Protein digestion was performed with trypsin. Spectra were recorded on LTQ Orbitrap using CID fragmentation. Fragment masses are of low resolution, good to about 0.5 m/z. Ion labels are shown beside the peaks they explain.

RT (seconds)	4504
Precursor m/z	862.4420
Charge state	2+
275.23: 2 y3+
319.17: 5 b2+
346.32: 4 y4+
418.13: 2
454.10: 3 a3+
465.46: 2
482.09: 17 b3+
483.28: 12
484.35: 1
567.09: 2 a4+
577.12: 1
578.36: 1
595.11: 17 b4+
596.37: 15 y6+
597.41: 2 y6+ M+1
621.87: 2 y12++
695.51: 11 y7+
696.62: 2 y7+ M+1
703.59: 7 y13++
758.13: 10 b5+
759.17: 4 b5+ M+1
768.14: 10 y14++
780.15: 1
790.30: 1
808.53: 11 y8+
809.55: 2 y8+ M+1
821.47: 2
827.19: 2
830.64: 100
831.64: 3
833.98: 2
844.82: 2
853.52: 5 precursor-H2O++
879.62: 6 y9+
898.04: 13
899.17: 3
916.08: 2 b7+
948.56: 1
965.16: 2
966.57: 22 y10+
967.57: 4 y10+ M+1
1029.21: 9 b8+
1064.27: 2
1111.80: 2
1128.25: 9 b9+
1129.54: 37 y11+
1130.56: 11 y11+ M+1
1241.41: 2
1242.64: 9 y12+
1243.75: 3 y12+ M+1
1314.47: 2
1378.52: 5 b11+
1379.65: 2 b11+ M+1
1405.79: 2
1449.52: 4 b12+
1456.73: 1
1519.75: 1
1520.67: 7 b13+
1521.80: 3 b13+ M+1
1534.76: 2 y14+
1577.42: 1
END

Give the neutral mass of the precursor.
Subtract 1.00728 from the m/z and multiply the result by 2: 1722.869 Da.

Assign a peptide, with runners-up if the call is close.
1) [+42.0106]-M[+15.9949]EYIYSALVLHAAGK, probability 99%

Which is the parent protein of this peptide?
Large ribosomal subunit protein P1 (rpl12p, R9T4G7, Methanomassiliicoccus intestinalis), residues 1 to 15.

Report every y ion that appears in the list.
y3, y4, y6, y7, y8, y9, y10, y11, y12, y13 and y14.

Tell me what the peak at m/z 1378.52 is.
The signal at m/z 1378.52 is annotated b11+: the first 11 residues (MEYIYSALVLH), charge 1+.